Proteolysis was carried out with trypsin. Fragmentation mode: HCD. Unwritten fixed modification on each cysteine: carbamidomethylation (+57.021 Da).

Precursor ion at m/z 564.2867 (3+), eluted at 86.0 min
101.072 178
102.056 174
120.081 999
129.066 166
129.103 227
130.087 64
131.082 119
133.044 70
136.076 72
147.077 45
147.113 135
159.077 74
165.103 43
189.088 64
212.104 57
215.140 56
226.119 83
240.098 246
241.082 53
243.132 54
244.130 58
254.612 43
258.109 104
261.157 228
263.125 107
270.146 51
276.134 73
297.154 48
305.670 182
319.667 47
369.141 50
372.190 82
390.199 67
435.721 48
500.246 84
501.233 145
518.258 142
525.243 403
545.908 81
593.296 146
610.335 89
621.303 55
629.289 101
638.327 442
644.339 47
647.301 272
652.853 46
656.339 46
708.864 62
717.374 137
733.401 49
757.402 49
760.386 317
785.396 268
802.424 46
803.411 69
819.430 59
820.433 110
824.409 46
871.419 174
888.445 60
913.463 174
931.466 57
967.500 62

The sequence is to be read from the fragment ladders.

With m/z 564.2867 and charge 3+, the precursor has a neutral mass of 1689.838 Da.

With water plus a proton (19.018) as the starting point, the y ladder from the C-terminus reads:
y1 147.113: +128.095 = K
y2 261.157: +114.044 = N
y3 390.199: +129.042 = E
y4 518.258: +128.059 = Q
y5 647.301: +129.043 = E
y6 760.386: +113.085 = L/I
y7 888.445: +128.059 = Q
Gap between the last y ion and the whole peptide (MH+): 802.40 = unidentified residues

The b series is read from the N-terminus and starts from a proton (1.007):
b2 258.109: +257.102 = a gap, perhaps A + W, or C(+57.02) + P, or E + Q
b? 656.339: +398.230 = unidentified residues
b? 803.411: +147.072 = F
b? 931.466: +128.055 = Q

Reading, N- to C-terminus: <257.102><398.230>FQLEQENK (unresolved stretches are given as masses). Mass does not tell L from I, so L stands for either.

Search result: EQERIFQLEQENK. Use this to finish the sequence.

EQ accounts for the 257.102 gap (calc. 257.101).
ERI accounts for the 398.230 gap (calc. 398.228).
The peptide's calculated mass is 1689.832 Da.

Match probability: 99%
Assigned peaks:
147.113: y1
261.157: y2
131.082: y2^2
390.199: y3
518.258: y4
647.301: y5
760.386: y6
888.445: y7
652.853: y10^2
717.374: y11^2
258.109: b2
656.339: b5
803.411: b6
931.466: b7
129.103: y1-18
130.087: y1-17
244.130: y2-17
372.190: y3-18
500.246: y4-18
501.233: y4-17
629.289: y5-18
871.419: y7-17
435.721: y7-18^2
644.339: y10-17^2
708.864: y11-17^2
240.098: b2-18
241.082: b2-17
369.141: b3-18
525.243: b4-18
263.125: b4-18^2
638.327: b5-18
319.667: b5-18^2
785.396: b6-18
913.463: b7-18
102.056: a1
215.140: internal-LE-28
243.132: internal-LE
276.134: internal-FQ
101.072: Imm-Q
120.081: Imm-F